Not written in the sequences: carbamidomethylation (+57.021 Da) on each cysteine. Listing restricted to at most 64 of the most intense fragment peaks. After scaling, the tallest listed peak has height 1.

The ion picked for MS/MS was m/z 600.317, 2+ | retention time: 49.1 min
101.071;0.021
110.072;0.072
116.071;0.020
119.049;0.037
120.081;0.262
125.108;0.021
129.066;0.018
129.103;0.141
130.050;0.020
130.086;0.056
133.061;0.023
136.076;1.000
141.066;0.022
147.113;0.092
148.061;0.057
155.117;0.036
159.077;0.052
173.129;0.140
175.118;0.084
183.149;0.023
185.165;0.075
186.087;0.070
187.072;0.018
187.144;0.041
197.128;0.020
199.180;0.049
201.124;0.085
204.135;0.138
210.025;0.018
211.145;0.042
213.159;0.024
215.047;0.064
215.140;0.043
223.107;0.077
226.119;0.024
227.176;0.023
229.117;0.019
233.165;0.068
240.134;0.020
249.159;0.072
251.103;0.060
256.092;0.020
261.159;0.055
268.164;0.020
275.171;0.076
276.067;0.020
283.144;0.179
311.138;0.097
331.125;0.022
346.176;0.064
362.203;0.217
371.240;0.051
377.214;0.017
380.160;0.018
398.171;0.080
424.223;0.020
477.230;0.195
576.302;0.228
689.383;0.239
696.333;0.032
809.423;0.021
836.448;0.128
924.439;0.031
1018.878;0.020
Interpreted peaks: 147.113 y1; 204.135 y2; 275.171 y3; 362.203 y4; 477.230 y5; 576.302 y6; 689.383 y7; 836.448 y8; 201.124 b2; 129.103 y1-H2O; 130.086 y1-NH3; 346.176 b3-H2O; 173.129 a2; 101.071 int AG-CO; 129.066 int AG; 141.066 int SA-H2O; 159.077 int SA; 185.165 int LV-CO; 213.159 int LV; 223.107 int SY-CO; 233.165 int FL-CO; 251.103 int SY; 261.159 int FL; 283.144 int YF-CO; 311.138 int YF; 331.125 int DSAG; 380.160 int SYF-H2O; 398.171 int SYF; 424.223 int YFL; 120.081 imm. F; 136.076 imm. Y
Best hit: LSYFLVDSAGK (confidence 99%)
Elemental formula: C56H86N12O17; Explained intensity: 77%; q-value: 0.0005; Peptide ends: one end was not made by the enzyme; Order not shown by the fragments: L1-S2

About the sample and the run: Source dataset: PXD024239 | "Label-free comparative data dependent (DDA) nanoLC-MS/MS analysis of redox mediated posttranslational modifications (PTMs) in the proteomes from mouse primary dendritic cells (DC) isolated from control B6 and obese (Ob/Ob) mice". The sample comes from Mus musculus. Splenic dendritic cells (Flt3-L expanded) lysed; reduced (TCEP), alkylated (iodoacetamide), digested with Lys-C, trypsin and Glu-C; C18 desalted. Easy nLC 1000, 120 min gradient, Q Exactive HF positive DDA top15 HCD; technical duplicates. The digesting enzyme was trypsin. Instrument | Q Exactive HF.